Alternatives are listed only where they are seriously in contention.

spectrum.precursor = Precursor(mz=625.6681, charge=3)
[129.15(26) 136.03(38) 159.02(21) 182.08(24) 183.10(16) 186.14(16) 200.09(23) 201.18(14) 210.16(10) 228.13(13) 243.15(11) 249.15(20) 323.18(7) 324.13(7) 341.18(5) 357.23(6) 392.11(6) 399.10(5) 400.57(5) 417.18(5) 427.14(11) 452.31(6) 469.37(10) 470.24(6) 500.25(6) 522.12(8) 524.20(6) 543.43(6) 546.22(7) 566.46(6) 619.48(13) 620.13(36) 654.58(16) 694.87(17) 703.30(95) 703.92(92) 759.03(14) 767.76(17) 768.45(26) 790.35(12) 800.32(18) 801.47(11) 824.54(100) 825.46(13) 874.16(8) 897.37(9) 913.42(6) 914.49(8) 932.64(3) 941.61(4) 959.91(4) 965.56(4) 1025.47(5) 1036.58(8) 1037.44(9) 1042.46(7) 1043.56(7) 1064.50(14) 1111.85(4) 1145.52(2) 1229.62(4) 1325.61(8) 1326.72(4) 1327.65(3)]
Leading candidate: QVLEPSFRQPFGNVTR - 0.99
Monoisotopic mass: 1873.9799 Da
Precursor mass error: +1.4 ppm
Explained intensity: 40%
Bond coverage: 7 of 15
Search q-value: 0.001
Stretches of unproven order: P5-Q9, P10-F11, G12-V14, T15-R16
Fragment annotation:
[129.15(26)[unassigned] 136.03(38)[unassigned] 159.02(21)[unassigned] 182.08(24)[unassigned] 183.10(16)[unassigned] 186.14(16)[unassigned] 200.09(23)[a2] 201.18(14)[unassigned] 210.16(10)[b2-H2O] 228.13(13)[b2] 243.15(11)[unassigned] 249.15(20)[unassigned] 323.18(7)[b3-H2O] 324.13(7)[b3-NH3] 341.18(5)[b3] 357.23(6)[y3-H2O] 392.11(6)[unassigned] 399.10(5)[unassigned] 400.57(5)[unassigned] 417.18(5)[unassigned] 427.14(11)[unassigned] 452.31(6)[b4-H2O] 469.37(10)[y12+++] 470.24(6)[unassigned] 500.25(6)[unassigned] 522.12(8)[unassigned] 524.20(6)[unassigned] 543.43(6)[b9++] 546.22(7)[y5] 566.46(6)[unassigned] 619.48(13)[unassigned] 620.13(36)[unassigned] 654.58(16)[b6 or y11++] 694.87(17)[unassigned] 703.30(95)[y12++] 703.92(92)[unassigned] 759.03(14)[y13-H2O++] 767.76(17)[y13++] 768.45(26)[unassigned] 790.35(12)[y7] 800.32(18)[b14++] 801.47(11)[unassigned] 824.54(100)[y14++] 825.46(13)[unassigned] 874.16(8)[y15++] 897.37(9)[unassigned] 913.42(6)[unassigned] 914.49(8)[unassigned] 932.64(3)[unassigned] 941.61(4)[unassigned] 959.91(4)[unassigned] 965.56(4)[unassigned] 1025.47(5)[unassigned] 1036.58(8)[unassigned] 1037.44(9)[unassigned] 1042.46(7)[unassigned] 1043.56(7)[unassigned] 1064.50(14)[unassigned] 1111.85(4)[unassigned] 1145.52(2)[unassigned] 1229.62(4)[unassigned] 1325.61(8)[unassigned] 1326.72(4)[unassigned] 1327.65(3)[unassigned]]

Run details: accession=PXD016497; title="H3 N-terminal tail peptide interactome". Species sampled: Xenopus laevis. The sample: material: egg extract; extract: biotinylated H3.3 N-terminal tail peptide pull-down, streptavidin beads. Protease used: trypsin. Instrument and fragmentation method: Orbitrap Fusion, HCD. The fragment scans are low resolution (about ±0.5 m/z).